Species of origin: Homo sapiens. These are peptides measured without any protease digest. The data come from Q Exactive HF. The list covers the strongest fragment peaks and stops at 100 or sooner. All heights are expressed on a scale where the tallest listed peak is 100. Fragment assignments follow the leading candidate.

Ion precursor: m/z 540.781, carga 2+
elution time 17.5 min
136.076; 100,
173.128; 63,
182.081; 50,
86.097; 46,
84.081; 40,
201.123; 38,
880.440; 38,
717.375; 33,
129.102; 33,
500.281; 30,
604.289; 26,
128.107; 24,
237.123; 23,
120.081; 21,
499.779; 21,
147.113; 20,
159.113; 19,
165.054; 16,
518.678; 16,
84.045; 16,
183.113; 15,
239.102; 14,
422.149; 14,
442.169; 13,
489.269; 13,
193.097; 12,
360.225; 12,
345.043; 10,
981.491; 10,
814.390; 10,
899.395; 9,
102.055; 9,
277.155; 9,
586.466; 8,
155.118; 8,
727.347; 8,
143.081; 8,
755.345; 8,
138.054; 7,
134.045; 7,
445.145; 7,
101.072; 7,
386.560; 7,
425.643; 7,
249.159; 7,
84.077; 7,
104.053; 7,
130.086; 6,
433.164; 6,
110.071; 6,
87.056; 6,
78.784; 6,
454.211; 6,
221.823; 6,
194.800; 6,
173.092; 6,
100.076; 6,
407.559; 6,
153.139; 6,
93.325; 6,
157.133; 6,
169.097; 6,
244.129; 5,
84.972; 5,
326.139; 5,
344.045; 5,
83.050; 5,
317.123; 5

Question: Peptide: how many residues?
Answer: Residue count: 9.

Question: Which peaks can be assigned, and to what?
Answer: [(147.113, "y1"), (360.225, "y3"), (489.269, "y4"), (604.289, "y5"), (717.375, "y6"), (880.440, "y7"), (981.491, "y8"), (201.123, "b2"), (129.102, "y1-H2O"), (130.086, "y1-NH3"), (183.113, "b2-H2O"), (173.128, "a2"), (249.159, "internal YL-CO"), (277.155, "internal YL"), (84.045, "Imm-E-H2O"), (84.081, "Imm-K-NH3"), (86.097, "Imm-L/I"), (87.056, "Imm-N"), (102.055, "Imm-E"), (136.076, "Imm-Y")]

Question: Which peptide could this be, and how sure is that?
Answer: VTYLDENVK (confidence 99%)

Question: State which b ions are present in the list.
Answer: b2.

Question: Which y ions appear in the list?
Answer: y1, y3, y4, y5, y6, y7 and y8.

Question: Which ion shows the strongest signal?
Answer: Assignment for m/z 136.076: Imm-Y, i.e. the immonium ion of tyrosine.

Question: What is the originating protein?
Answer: Solute carrier organic anion transporter family member 4A1 (SLCO4A1, Q96BD0), residues 249 to 257.